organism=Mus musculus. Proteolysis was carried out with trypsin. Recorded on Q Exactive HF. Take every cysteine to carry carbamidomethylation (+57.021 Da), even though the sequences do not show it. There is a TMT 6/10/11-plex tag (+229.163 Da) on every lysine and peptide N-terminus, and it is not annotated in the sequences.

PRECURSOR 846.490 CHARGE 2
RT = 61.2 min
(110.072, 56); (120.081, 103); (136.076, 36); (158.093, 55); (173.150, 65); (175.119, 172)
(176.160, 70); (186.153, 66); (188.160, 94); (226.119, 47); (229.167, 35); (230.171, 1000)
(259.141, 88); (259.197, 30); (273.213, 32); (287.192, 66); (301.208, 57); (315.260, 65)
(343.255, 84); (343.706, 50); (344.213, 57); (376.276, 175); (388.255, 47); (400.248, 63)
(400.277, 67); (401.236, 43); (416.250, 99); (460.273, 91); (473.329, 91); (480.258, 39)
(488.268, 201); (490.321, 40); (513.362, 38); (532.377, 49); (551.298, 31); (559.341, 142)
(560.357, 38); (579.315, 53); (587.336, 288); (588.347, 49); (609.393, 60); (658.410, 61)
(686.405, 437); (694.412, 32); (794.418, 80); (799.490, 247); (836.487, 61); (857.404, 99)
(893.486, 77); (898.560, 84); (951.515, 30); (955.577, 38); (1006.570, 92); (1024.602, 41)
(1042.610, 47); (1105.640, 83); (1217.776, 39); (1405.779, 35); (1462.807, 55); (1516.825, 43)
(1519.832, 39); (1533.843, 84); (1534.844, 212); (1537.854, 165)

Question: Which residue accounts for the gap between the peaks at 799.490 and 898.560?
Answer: The observed gap, 99.070, agrees with the residue mass of valine (V), 99.068.

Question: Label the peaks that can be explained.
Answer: {"175.119": "y1", "480.258": "y4", "551.298": "y5", "794.418": "y8", "893.486": "y9", "1006.570": "y10", "1105.640": "y11", "1405.779": "y15", "287.192": "b1", "344.213": "b2", "401.236": "b3", "488.268": "b4", "587.336": "b5", "686.405": "b6", "799.490": "b7", "898.560": "b8", "955.577": "b9", "1042.610": "b10", "158.093": "y1-NH3", "259.141": "y2-NH3", "1024.602": "b10-H2O", "259.197": "a1", "460.273": "a4", "559.341": "a5", "658.410": "a6", "120.081": "Imm-F", "230.171": "cleaved tag"}

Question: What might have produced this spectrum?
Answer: GGGSVVIVGSVAGFTR
Estimated confidence: 0.99